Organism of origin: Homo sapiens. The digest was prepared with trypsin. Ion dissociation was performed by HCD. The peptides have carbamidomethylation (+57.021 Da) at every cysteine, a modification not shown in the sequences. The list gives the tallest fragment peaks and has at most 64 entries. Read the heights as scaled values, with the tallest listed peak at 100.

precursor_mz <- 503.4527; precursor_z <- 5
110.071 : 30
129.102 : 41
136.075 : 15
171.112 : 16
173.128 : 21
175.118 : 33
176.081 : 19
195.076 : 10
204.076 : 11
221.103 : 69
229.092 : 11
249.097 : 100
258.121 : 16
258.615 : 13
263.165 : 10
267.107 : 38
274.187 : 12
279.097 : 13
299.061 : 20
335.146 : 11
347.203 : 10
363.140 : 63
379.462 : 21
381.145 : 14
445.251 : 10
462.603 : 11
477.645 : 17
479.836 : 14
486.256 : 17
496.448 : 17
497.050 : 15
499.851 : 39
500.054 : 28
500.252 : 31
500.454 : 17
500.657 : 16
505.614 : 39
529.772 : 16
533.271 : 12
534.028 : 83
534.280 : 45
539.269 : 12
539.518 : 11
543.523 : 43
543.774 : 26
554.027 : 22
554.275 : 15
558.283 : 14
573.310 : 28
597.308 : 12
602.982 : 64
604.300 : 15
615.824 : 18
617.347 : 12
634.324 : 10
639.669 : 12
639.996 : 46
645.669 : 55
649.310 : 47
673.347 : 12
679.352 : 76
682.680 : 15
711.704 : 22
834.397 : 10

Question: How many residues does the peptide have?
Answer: A total of 21 residues.

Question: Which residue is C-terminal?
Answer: Arginine, R.

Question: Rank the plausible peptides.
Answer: EHNPTQYEERMRIQKAGGNVR (99%)

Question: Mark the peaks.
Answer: 110.071 -> Imm-H, 136.075 -> Imm-Y, 175.118 -> y1, 229.092 -> GGN internal, 249.097 -> b2-18, 267.107 -> b2, 274.187 -> y2, 363.140 -> b3-18, 445.251 -> y4, 462.603 -> y12^3, 477.645 -> y20^5, 499.851 -> precursor-18^5, 500.054 -> precursor-18^5 13C, 500.252 -> precursor-18^5 13C2, 500.454 -> precursor-18^5 13C3, 505.614 -> y13^3, 573.310 -> y6, 602.982 -> y15^3, 645.669 -> y16^3, 679.352 -> y17^3, 711.704 -> y18^3